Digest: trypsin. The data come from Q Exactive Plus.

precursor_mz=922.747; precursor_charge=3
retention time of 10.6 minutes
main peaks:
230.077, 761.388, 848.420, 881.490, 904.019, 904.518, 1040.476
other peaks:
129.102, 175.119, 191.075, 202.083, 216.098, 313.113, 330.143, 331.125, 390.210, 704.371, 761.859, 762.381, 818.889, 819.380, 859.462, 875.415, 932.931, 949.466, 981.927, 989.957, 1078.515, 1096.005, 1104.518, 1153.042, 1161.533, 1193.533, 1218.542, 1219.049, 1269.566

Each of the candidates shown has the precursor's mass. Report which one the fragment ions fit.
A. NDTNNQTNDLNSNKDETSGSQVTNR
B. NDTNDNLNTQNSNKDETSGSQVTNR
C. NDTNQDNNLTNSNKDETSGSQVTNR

NDTNNQTNDLNSNKDETSGSQVTNR (A). b and y ions that find a matching peak: 19 for A, 14 for B and 14 for C.

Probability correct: 99%
Matched peaks: {"175.119": "y1+", "202.083": "a2+", "216.098": "internal-TN", "230.077": "b2+", "313.113": "b3-H2O+", "330.143": "internal-TNN", "331.125": "b3+", "390.210": "y3+", "704.371": "y6+", "761.388": "y7+", "761.859": "y14++", "818.889": "y15++", "848.420": "y8+", "875.415": "y16++", "932.931": "y17++", "949.466": "y9+", "989.957": "y18++", "1040.476": "y19++", "1078.515": "y10+", "1096.005": "y20-NH3++", "1104.518": "y20++", "1161.533": "y21++", "1193.533": "y11+", "1218.542": "y22++", "1219.049": "y22++ 13C"}